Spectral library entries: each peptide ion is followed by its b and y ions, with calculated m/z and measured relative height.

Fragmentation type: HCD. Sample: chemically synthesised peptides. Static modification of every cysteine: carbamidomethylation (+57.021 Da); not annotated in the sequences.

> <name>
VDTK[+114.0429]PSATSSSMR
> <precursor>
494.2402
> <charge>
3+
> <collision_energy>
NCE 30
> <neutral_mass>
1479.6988
m/z	abundance	Ion
175.119	130	y1
215.103	360	b2
284.131	30	y5(2+)
306.159	60	y2
316.150	40	b3
334.655	40	y6(2+)
370.174	30	y7(2+)
393.191	200	y3
462.216	230	y9(2+)
480.223	550	y4
558.288	110	b4
567.255	880	y5
583.285	210	y10(2+)
633.809	110	y11(2+)
668.303	590	y6
739.340	170	y7
742.373	50	b6
813.410	120	b7
826.372	180	y8
923.425	1000	y9
$$$$

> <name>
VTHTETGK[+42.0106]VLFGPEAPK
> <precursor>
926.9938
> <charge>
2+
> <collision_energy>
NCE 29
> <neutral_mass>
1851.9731
m/z	abundance	Ion
147.113	120	y1
244.166	1000	y2
315.203	220	y3
338.182	520	b3
439.230	160	b4
541.298	350	y5
568.273	230	b5
598.320	630	y6
669.320	120	b6
745.388	230	y7
826.936	830	y15(2+)
858.472	430	y8
896.447	450	b8
957.540	170	y9
995.516	390	b9
1108.600	230	b10
1184.667	230	y11
1255.668	180	b11
1285.715	470	y12
1414.758	410	y13
1515.805	610	y14
$$$$

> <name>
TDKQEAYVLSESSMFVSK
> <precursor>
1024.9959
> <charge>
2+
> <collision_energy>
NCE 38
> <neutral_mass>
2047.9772
m/z	abundance	Ion
147.113	190	y1
217.082	170	b2
234.145	1000	y2
333.213	500	y3
345.177	310	b3
473.235	630	b4
480.282	490	y4
602.278	200	b5
611.322	110	y5
673.315	280	b6
698.354	220	y6
785.386	190	y7
836.378	280	b7
914.429	90	y8
935.447	190	b8
1001.461	320	y9
1114.545	210	y10
1213.613	90	y11
$$$$

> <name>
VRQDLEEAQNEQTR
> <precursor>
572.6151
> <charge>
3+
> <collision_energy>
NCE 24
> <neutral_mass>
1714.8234
m/z	abundance	Ion
175.119	90	y1
250.135	30	b4(2+)
256.177	30	b2
276.167	160	y2
306.677	50	b5(2+)
324.159	80	y5(2+)
371.198	210	b6(2+)
384.235	20	b3
388.188	170	y6(2+)
404.225	270	y3
423.707	170	y7(2+)
435.719	520	b7(2+)
471.238	400	b8(2+)
488.228	40	y8(2+)
499.262	200	b4
533.268	380	y4
535.267	140	b9(2+)
592.289	100	b10(2+)
612.346	420	b5
647.311	1000	y5
656.810	100	b11(2+)
720.839	10	b12(2+)
741.389	520	b6
771.363	40	b13(2+)
775.369	510	y6
846.406	220	y7
870.432	540	b7
941.469	270	b8
975.449	100	y8
1069.527	70	b9
1104.492	20	y9
$$$$